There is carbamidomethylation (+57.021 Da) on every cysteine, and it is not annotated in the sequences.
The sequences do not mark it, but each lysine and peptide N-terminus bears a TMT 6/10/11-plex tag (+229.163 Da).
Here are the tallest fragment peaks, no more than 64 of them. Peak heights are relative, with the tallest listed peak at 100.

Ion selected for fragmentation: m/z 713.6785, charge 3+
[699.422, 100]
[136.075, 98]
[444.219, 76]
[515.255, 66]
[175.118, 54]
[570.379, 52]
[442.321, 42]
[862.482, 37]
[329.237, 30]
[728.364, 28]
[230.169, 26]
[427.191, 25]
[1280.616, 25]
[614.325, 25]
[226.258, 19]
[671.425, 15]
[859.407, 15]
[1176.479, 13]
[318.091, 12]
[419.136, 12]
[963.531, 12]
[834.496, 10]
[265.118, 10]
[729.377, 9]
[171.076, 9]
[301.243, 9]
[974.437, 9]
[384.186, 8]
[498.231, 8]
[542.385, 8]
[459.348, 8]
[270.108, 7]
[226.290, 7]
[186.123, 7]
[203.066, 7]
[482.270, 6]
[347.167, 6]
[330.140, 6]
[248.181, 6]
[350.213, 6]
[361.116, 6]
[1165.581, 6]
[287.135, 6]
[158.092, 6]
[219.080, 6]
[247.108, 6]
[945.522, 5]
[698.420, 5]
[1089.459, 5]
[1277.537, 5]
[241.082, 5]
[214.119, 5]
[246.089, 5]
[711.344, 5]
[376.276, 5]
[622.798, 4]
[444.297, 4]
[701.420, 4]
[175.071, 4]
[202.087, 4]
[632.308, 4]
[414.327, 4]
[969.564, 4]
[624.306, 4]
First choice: VLQEYTSDDMNVAPGDR [near certain, 99%]
Modifications: only the fixed ones | Monoisotopic mass: 2138.0153 Da | Precursor mass error: -0.8 ppm | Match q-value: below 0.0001 | Protein match: Brefeldin A-inhibited guanine nucleotide-exchange protein 2 (ARFGEF2, Q9Y6D5) | Order taken from the database: G15-D16
Explained peaks: b4 699.422 | immonium Y 136.075 | y4 444.219 | y5 515.255 | y1 175.118 | b3 570.379 | b2 442.321 | b5 862.482 | b1 329.237 | y7 728.364 | whole tag 230.169 | y4-NH3 427.191 | b9 1280.616 | y6 614.325 | a4 671.425 | y8 859.407 | internal SDD 318.091 | internal TSDD 419.136 | b6 963.531 | internal YT 265.118 | a1 301.243 | y9 974.437 | y5-NH3 498.231 | a3 542.385 | internal PGD 270.108 | internal NV-CO 186.123 | internal SD 203.066 | y3 347.167 | y3-NH3 330.140 | internal DMN 361.116 | b8 1165.581 | y1-NH3 158.092 | internal YT-H2O 247.108 | b6-H2O 945.522 | y10 1089.459 | y12 1277.537 | internal NV 214.119 | internal MN 246.089 | y7-NH3 711.344 | internal SD-CO 175.071 | a2 414.327

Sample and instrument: This sample is of Homo sapiens origin. Conditions of this sample: strain: SaOS-2; material: osteosarcoma cells; tmt mix: MST4 overexpression and empty vector control, three replicates each. Protein cleavage by trypsin. Tandem mass spectra were obtained on Orbitrap Fusion by means of HCD fragmentation.